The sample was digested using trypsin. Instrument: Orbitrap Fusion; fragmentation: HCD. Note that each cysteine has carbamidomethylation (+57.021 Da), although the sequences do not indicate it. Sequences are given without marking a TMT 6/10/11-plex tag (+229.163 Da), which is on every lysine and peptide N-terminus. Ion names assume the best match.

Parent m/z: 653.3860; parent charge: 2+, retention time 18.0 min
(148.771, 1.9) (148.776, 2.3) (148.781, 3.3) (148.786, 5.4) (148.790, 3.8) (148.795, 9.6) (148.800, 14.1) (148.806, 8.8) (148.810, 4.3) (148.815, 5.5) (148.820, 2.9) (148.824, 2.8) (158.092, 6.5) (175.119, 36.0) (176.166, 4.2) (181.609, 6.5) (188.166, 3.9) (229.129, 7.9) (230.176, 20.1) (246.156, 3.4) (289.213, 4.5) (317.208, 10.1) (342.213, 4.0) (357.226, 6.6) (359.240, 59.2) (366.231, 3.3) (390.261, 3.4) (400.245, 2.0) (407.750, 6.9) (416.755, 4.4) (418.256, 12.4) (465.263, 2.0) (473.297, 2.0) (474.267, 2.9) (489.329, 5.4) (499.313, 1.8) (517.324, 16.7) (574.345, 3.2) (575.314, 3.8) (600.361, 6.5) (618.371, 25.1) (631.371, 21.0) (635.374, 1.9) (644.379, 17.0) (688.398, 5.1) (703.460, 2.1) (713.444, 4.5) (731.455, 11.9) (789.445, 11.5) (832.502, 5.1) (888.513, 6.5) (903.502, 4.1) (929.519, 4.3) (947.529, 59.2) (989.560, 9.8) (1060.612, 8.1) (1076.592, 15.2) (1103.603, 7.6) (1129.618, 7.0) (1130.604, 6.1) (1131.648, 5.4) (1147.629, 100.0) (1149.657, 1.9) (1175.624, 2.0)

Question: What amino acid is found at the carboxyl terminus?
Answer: Arginine (R)

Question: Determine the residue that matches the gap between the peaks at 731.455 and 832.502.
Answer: Taking the difference yields 101.047, in agreement with threonine (T), residue mass 101.048.

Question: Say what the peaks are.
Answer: 359.24 (y3), 947.53 (b7), 175.12 (y1), 618.37 (b4), 644.38 (prec-H2O++), 517.32 (b3), 418.26 (b2), 731.46 (b5), 789.45 (y7), 317.21 (b1), 989.56 (y9), 1060.61 (b8), 229.13 (y2-NH3), 888.51 (y8), 600.36 (b4-H2O), 158.09 (y1-NH3), 489.33 (a3), 1131.65 (b9), 832.50 (b6), 688.40 (y6), 289.21 (a1), 713.44 (b5-H2O), 929.52 (b7-H2O), 342.21 (y3-NH3), 575.31 (y5), 390.26 (a2), 246.16 (y2), 474.27 (y4), 703.46 (a5), 400.25 (b2-H2O), 499.31 (b3-H2O)

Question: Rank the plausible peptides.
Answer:
  STVTITDLAR: 99%